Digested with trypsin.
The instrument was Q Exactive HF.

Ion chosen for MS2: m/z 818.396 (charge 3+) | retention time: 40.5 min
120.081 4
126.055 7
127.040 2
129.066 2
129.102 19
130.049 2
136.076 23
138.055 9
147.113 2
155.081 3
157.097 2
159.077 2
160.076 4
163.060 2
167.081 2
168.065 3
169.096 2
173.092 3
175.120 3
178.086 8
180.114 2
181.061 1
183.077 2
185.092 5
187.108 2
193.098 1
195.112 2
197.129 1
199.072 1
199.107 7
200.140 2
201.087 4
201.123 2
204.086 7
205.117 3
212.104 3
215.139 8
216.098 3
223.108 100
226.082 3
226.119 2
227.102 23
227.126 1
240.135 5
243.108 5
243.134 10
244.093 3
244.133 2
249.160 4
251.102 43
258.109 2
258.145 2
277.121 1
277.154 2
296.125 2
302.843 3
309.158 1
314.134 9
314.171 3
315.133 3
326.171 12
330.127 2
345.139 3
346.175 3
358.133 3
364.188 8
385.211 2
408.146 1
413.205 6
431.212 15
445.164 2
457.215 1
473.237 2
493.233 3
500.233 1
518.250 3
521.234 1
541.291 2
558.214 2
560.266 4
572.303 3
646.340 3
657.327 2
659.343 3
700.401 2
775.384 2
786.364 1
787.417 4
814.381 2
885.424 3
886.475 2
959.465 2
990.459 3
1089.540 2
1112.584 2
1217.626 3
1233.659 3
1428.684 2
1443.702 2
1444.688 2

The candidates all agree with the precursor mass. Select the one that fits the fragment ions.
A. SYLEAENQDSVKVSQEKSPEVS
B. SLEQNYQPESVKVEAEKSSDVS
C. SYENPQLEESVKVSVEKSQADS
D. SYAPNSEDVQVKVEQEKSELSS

SYLEAENQDSVKVSQEKSPEVS, option A. Matched b and y ions: 11 for A, 2 for B, 1 for C and 1 for D.

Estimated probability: 99%
Interpreted peaks: 205.117 [y2] | 431.212 [y4] | 518.250 [y5] | 646.340 [y6] | 775.384 [y7] | 990.459 [y9] | 1089.540 [y10] | 1217.626 [y11] | 251.102 [b2] | 364.188 [b3] | 493.233 [b4] | 187.108 [y2-H2O] | 413.205 [y4-H2O] | 500.233 [y5-H2O] | 885.424 [y8-H2O] | 346.175 [b3-H2O] | 959.465 [b17-H2O++] | 223.108 [a2] | 157.097 [internal SP-CO] | 167.081 [internal SP-H2O] | 173.092 [internal EA-CO] | 183.077 [internal EA-H2O] | 185.092 [internal SP] | 199.107 [internal PE-CO] | 201.087 [internal EA] | 215.139 [internal LE-CO] | 216.098 [internal SQ] | 226.082 [internal EN-H2O] | 227.102 [internal PE] | 240.135 [internal EK-H2O] | 243.108 [internal NQ] | 243.134 [internal LE] | 244.093 [internal EN] | 249.160 [internal YL-CO] | 258.109 [internal QE] | 258.145 [internal EK] | 277.154 [internal YL] | 296.125 [internal SPE-H2O] | 314.134 [internal SPE] | 314.171 [internal LEA] | 326.171 [internal PEV] | 330.127 [internal EAE] | 345.139 [internal SQE] | 358.133 [internal NQD] | 445.164 [internal NQDS] | 473.237 [internal SQEK] | 136.076 [imm(Y)]